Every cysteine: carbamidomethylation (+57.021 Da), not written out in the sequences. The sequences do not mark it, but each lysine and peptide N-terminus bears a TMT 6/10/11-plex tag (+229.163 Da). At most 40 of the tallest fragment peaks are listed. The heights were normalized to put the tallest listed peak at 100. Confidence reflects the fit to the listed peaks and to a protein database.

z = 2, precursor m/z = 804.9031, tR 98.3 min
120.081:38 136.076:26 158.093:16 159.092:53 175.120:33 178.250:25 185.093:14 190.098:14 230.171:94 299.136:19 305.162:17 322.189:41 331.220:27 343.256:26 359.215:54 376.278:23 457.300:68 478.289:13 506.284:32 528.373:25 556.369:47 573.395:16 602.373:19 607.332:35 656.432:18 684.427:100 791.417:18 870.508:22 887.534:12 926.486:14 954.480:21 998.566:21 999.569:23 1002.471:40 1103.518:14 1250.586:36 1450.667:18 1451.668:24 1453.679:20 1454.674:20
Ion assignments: {"230.171": "tag ion", "359.215": "b1", "322.189": "y2", "1002.471": "y8", "120.081": "F immonium", "1250.586": "y10", "607.332": "b3", "175.120": "y1", "506.284": "b2", "331.220": "a1", "136.076": "Y immonium", "954.480": "b6", "791.417": "b5", "305.162": "y2-NH3", "158.093": "y1-NH3", "926.486": "a6", "1103.518": "y9", "478.289": "a2"}
Likeliest peptide: EFTPSYFGEFR
Assignment confidence: high
Other contenders: none in contention
Mass error: +5.8 ppm
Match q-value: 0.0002
Organism: Desulfitobacterium hafniense
Stretches of unproven order: P4-S5, F7-E9

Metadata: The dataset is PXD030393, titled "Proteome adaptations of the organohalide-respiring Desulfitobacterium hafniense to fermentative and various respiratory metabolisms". The sample was sourced from Desulfitobacterium hafniense DCB-2. Sample details: strain: DCB-2; material: cells; extract: OFF-Gel peptide fraction; fraction: 02. Proteins were proteolysed with trypsin. Instrument = Orbitrap Fusion Lumos; fragmentation = HCD.